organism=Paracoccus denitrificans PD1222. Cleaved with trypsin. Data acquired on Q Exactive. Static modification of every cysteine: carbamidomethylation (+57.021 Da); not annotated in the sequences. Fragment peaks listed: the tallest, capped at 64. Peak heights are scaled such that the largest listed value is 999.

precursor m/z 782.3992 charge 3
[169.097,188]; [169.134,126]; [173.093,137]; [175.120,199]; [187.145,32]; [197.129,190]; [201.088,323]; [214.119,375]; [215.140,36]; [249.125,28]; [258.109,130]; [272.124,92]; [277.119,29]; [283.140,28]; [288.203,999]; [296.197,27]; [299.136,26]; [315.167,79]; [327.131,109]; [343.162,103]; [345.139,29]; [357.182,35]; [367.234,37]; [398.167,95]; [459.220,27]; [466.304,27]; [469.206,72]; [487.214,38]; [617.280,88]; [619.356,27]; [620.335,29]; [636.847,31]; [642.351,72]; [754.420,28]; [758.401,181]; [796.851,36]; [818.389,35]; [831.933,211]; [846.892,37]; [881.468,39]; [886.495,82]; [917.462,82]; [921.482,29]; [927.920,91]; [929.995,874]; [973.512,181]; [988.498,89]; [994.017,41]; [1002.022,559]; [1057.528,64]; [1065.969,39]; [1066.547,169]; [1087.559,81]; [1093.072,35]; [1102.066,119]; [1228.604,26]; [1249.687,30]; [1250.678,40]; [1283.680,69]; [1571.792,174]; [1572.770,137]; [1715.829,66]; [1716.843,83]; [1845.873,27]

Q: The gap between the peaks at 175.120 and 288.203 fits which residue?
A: They sit 113.083 apart, and that matches leucine or isoleucine (L/I) (residue mass 113.084).

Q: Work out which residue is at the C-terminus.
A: R, arginine.

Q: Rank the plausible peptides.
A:
* AAAEGSPVFGWTERPLVSSDLR [0.99]

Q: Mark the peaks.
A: internal PV-CO (169.134); internal AE-CO (173.093); y1 (175.120); internal PV (197.129); internal AE (201.088); b3 (214.119); internal AEG (258.109); internal AAE (272.124); y2 (288.203); a4 (315.167); b4 (343.162); internal AEGS (345.139); a6 (459.220); b6-H2O (469.206); b6 (487.214); y11++ (636.847); y13++ (758.401); y14++ (831.933); y15++ (881.468); y8 (886.495); y16-NH3++ (921.482); y16++ (929.995); y17++ (973.512); y18++ (1002.022); y19-H2O++ (1057.528); y19++ (1066.547); y20++ (1102.066)

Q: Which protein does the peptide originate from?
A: Glyceraldehyde-3-phosphate dehydrogenase, type I (Pden_1060, A1B0X5), residues 264 to 285.